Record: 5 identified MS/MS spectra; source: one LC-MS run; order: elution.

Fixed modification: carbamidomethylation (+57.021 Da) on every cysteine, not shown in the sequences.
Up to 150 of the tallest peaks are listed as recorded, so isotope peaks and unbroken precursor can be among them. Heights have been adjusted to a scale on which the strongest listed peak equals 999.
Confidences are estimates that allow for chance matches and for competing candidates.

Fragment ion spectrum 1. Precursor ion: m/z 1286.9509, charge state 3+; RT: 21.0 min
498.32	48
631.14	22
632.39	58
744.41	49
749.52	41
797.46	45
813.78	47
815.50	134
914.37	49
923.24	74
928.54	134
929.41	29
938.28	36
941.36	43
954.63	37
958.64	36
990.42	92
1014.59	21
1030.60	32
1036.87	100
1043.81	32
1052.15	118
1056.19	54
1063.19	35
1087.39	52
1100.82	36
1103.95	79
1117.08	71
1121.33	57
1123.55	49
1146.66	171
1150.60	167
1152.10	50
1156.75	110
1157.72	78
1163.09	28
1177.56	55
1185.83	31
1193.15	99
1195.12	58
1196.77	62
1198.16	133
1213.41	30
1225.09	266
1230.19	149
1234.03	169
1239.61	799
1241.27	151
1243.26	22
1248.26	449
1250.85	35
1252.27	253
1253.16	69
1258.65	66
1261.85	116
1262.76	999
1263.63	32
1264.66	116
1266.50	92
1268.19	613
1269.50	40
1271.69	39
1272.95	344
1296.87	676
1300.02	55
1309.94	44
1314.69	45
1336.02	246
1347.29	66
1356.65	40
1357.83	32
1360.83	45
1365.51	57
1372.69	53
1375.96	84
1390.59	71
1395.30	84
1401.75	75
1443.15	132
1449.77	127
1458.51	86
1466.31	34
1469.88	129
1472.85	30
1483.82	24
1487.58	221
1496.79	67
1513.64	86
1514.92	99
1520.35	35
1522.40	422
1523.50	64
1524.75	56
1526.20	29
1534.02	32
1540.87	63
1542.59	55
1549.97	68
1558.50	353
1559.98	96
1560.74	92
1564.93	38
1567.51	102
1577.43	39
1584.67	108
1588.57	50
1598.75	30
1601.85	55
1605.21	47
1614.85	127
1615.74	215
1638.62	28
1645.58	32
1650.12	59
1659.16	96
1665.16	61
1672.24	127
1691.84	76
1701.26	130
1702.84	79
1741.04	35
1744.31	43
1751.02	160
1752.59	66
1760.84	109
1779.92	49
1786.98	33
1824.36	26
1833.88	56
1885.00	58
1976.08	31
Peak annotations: 631.14 is y6, 815.50 is y8 +AI, 928.54 is y9 +I, 1487.58 is y14, 1558.50 is y15 +A, 1779.92 is y33++, 1230.19 is y34+++ +E, 1262.76 is y35+++ +V, 1121.33 is b10, 1036.87 is b19++, 1150.60 is b21++ +QV, 1522.40 is b28++, 1672.24 is b31++ +AID, 1751.02 is b33++ +GT, 797.46 is y8-H2O, 1234.03 is b23-NH3++ or b23-H2O++, 1513.64 is b28-NH3++ or b28-H2O++, 929.41 is y9 13C
Candidate: AVENVNYMAEHLVGMDALDQVALDEAMIAIDGTPNK with an M+1 precursor, probability 85%
Mods: none | Theoretical neutral mass: 3856.8322 Da | Backbone bonds with an ion: 12 of 35 | Protein match: Enolase (eno, A0ABT5UN85) | Measured neutral mass: 3857.831 Da (M+1 peak)

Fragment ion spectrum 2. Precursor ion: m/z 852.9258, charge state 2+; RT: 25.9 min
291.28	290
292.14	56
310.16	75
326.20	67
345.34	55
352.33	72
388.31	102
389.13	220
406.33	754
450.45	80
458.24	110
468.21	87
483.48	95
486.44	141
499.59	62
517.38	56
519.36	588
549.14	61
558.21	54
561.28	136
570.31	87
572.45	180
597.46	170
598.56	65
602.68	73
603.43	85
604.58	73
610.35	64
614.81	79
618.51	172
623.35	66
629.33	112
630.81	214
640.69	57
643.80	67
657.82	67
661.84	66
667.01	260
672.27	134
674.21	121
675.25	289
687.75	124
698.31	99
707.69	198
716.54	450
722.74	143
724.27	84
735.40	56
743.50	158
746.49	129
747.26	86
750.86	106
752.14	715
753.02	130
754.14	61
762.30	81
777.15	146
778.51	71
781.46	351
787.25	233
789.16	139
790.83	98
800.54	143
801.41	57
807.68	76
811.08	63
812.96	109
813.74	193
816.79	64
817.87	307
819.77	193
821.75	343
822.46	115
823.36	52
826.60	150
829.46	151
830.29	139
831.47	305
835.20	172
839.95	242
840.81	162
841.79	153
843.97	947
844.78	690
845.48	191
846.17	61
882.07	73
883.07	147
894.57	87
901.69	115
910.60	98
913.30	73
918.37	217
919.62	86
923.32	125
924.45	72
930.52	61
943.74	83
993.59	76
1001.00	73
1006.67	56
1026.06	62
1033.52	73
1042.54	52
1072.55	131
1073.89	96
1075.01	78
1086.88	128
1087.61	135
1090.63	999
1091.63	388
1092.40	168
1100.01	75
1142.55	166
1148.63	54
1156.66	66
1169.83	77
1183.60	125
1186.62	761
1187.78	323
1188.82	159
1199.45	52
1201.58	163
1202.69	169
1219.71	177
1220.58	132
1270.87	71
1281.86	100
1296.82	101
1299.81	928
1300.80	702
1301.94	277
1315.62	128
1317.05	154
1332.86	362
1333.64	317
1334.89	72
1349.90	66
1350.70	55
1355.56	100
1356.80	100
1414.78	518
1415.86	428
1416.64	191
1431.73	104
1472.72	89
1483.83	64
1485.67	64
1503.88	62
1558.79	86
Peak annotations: 291.28 is y3 +GSK, 406.33 is y4 +N(+0.98), 519.36 is y5 +L, 618.51 is y6 +V, 781.46 is y7 +Y, 1033.52 is y9 +DH, 517.38 is y9++, 1090.63 is y10 +G, 1219.71 is y11 +E, 610.35 is y11++, 1332.86 is y12 +L, 667.01 is y12++, 1431.73 is y13 +V, 716.54 is y13++, 752.14 is y14++ +A, 486.44 is b5, 1087.61 is b10, 1186.62 is b11 +V, 1299.81 is b12 +L, 1414.78 is b13 +N(+0.98), 1558.79 is b15 +GS, 388.31 is y4-H2O, 597.46 is b6-H2O, 345.34 is a4, 843.97 is parent-H2O++, 598.56 is b6-H2O 13C, 1091.63 is y10 13C, 1187.78 is b11 13C, 1220.58 is y11 13C, 1300.80 is b12 13C, 1415.86 is b13 13C
Candidate: TTAVLEGDHYVLN(+0.98)GSK, probability 98%
Mods: deamidation on N13 | Theoretical neutral mass: 1703.8366 Da | Backbone bonds with an ion: 12 of 15 | Measured neutral mass: 1703.837 Da

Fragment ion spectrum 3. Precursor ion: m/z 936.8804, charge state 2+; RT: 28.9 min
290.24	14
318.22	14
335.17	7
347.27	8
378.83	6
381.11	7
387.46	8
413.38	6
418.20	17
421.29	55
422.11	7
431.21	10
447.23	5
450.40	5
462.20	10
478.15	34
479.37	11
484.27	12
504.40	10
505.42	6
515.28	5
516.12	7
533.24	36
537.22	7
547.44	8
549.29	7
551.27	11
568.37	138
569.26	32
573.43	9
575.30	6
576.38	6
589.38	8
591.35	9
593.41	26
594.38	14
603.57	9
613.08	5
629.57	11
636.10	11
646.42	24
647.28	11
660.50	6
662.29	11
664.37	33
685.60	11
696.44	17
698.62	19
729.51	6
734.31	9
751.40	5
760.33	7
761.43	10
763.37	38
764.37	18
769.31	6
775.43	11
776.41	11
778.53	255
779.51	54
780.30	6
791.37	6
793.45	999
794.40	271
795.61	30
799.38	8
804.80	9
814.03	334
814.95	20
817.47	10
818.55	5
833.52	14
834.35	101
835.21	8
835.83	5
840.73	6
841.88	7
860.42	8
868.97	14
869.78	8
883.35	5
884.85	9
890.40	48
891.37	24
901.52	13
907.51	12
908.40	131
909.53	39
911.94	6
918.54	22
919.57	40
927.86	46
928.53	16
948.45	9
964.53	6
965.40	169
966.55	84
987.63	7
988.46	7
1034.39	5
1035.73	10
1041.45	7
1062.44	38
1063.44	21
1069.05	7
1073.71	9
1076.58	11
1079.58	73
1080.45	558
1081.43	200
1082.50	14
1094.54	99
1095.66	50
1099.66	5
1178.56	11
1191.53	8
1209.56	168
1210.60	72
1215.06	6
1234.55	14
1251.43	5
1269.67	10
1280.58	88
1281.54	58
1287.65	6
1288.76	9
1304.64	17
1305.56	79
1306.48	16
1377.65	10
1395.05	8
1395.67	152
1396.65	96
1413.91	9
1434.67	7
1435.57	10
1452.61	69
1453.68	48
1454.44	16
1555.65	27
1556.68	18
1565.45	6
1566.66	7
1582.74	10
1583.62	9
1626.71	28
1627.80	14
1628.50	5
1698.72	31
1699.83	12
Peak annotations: 421.29 is y3 +MDR, 568.37 is y4 +F, 793.45 is y7 +PGA, 1094.54 is y10 +EGD, 1209.56 is y11 +D, 1280.58 is y12 +A, 1395.67 is y13 +N(+0.98), 778.53 is y14++ +C, 1626.71 is y15 +A, 814.03 is y15++, 478.15 is b4, 593.41 is b5 +N(+0.98), 664.37 is b6 +A, 1080.45 is b10, 1305.56 is b13 +PGA, 1452.61 is b14 +F, 1698.72 is b16 +MD, 646.42 is b6-H2O, 1062.44 is b10-H2O, 908.40 is y8 or b8, 965.40 is b9 or y9, 927.86 is parent-H2O++, 422.11 is y3 13C, 569.26 is y4 13C, 794.40 is y7 13C, 1081.43 is b10 13C, 1095.66 is y10 13C, 1210.60 is y11 13C, 1281.54 is y12 13C, 1306.48 is b13 13C, 1396.65 is y13 13C, 1453.68 is b14 13C, 1627.80 is y15 13C, 1699.83 is b16 13C
Candidate: FVACN(+0.98)ADEGDPGAFMDR, probability 98%
Mods: deamidation on N5 | Theoretical neutral mass: 1871.7454 Da | Backbone bonds with an ion: 10 of 16 | Protein match: NADH dehydrogenase (B2M23_11930, A0AAC9QUJ7) | Measured neutral mass: 1871.746 Da

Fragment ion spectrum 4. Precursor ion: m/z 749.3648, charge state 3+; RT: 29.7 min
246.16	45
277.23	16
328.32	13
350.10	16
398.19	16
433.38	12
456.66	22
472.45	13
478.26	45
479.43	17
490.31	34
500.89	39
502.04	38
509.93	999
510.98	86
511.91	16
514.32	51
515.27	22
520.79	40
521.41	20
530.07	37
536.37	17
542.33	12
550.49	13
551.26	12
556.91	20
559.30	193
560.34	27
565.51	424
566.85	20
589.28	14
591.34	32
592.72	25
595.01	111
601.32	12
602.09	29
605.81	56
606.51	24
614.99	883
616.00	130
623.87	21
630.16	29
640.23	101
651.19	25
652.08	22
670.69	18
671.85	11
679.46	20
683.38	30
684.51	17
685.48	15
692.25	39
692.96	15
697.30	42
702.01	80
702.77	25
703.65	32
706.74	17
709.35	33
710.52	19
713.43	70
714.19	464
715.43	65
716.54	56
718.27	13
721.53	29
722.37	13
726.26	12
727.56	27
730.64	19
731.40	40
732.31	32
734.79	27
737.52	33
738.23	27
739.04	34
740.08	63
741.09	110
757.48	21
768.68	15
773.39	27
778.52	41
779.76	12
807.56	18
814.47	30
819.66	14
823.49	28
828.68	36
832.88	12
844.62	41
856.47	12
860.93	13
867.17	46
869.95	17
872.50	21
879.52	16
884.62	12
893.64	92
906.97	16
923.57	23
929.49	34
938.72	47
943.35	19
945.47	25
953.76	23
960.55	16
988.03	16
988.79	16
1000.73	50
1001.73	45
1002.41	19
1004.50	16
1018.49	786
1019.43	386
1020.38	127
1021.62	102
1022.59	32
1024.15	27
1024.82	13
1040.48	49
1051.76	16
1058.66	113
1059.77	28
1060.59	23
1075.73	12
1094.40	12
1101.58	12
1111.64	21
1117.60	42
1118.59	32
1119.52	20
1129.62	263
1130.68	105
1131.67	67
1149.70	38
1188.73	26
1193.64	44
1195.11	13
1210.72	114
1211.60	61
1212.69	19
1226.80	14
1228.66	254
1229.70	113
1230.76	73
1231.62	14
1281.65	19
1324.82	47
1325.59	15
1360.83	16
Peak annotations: 246.16 is y2 +AR, 490.31 is y4 +N(+0.98)E, 591.34 is y5 +T, 692.25 is y6 +T, 1018.49 is y9 +PND, 509.93 is y9++, 1117.60 is y10 +V, 559.30 is y10++, 1188.73 is y11 +A, 595.01 is y11++, 702.01 is y13++ +TI, 737.52 is y14++ +A, 823.49 is y16++ +DG, 867.17 is y17++ +S, 923.57 is y18++ +L, 514.32 is b5, 773.39 is b8 +SDG, 945.47 is b10 +AT, 1058.66 is b11 +I, 1129.62 is b12 +A, 565.51 is b12++, 1228.66 is b13 +V, 614.99 is b13++, 1210.72 is b13-H2O, 515.27 is b5 13C, 1019.43 is y9 13C, 1059.77 is b11 13C, 1118.59 is y10 13C, 1130.68 is b12 13C, 1211.60 is b13-H2O 13C, 1229.70 is b13 13C
Candidate: SLAELSDGATIAVPNDTTN(+0.98)EAR, probability 90%
Mods: deamidation on N19 | Theoretical neutral mass: 2245.0710 Da | Backbone bonds with an ion: 13 of 21 | Measured neutral mass: 2245.073 Da

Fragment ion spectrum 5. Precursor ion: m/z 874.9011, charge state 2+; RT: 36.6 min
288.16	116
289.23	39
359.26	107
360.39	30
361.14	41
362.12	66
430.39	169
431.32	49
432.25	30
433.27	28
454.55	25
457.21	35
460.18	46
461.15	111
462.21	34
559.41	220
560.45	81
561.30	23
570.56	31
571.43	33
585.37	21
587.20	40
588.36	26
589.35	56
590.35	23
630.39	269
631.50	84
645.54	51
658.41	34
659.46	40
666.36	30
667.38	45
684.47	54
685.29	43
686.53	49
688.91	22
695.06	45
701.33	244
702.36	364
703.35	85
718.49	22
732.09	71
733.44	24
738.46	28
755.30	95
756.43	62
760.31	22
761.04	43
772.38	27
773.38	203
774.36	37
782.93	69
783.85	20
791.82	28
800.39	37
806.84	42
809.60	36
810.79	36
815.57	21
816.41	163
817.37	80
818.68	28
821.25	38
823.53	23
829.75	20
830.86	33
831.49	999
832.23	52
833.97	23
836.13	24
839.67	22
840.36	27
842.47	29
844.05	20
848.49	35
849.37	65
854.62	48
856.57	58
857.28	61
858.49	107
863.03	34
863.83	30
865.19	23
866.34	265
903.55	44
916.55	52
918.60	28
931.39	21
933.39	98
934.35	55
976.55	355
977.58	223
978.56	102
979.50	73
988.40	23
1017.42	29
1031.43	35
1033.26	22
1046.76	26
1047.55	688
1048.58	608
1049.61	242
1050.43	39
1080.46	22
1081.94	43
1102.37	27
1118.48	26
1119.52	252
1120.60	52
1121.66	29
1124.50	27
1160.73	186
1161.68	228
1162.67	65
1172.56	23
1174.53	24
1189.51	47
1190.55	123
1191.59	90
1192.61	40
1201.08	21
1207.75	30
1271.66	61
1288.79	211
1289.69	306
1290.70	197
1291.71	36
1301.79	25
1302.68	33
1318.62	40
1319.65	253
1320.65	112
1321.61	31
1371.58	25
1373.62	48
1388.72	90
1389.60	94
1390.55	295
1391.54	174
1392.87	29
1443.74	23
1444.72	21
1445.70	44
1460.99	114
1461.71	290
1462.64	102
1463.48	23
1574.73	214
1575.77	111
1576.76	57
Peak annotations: 288.16 is y2 +IR, 359.26 is y3 +A, 430.39 is y4 +A, 559.41 is y5 +E, 630.39 is y6 +A, 701.33 is y7 +A, 816.41 is y8 +D, 976.55 is y9 +C, 1047.55 is y10 +A, 1160.73 is y11 +I, 1289.69 is y12 +Q(+0.98), 1388.72 is y13 +V, 361.14 is b3 +DNM, 460.18 is b4 +V, 589.35 is b5 +Q(+0.98), 702.36 is b6 +I, 773.38 is b7 +A, 933.39 is b8 +C, 1119.52 is b10 +DA, 1190.55 is b11 +A, 1319.65 is b12 +E, 1390.55 is b13 +A, 1461.71 is b14 +A, 1574.73 is b15 +I, 1271.66 is y12-H2O, 755.30 is b7-H2O, 1031.43 is b9-NH3, 1172.56 is b11-H2O, 1373.62 is b13-NH3, 1443.74 is b14-H2O, 360.39 is y3 13C, 431.32 is y4 13C, 560.45 is y5 13C, 590.35 is b5 13C, 631.50 is y6 13C, 703.35 is b6 13C, 774.36 is b7 13C, 817.37 is y8 13C, 934.35 is b8 13C, 977.58 is y9 13C, 1120.60 is b10 13C, 1191.59 is b11 13C, 1290.70 is y12 13C, 1320.65 is b12 13C, 1389.60 is y13 13C, 1391.54 is b13 13C, 1462.64 is b14 13C, 1575.77 is b15 13C
Candidate: DNMVQ(+0.98)IACDAAEAAIR, probability 85% or DN(+0.98)MVQIACDAAEAAIR, probability 10%
The doubt is over which residue is modified.
Mods: deamidation on Q5 | Theoretical neutral mass: 1747.7869 Da | Backbone bonds with an ion: 13 of 15 | Protein match: Propanediol dehydratase (pduC, A0AAC9QSZ4) | Measured neutral mass: 1747.788 Da

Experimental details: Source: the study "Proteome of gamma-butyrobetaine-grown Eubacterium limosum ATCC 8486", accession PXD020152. The sample material stems from Eubacterium limosum. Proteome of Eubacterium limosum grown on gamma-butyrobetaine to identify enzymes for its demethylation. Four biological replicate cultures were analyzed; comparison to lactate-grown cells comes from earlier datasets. Recorded for this sample: strain: ATCC 8486; genome: CP019962.1; material: cells; treatment: gamma-butyrobetaine as growth substrate; dose: 50 mM; medium: defined anaerobic low salt medium. The peptides come from proteins digested with trypsin. Mass spectrometer: Orbitrap Fusion. The fragment scans are low resolution (about ±0.5 m/z).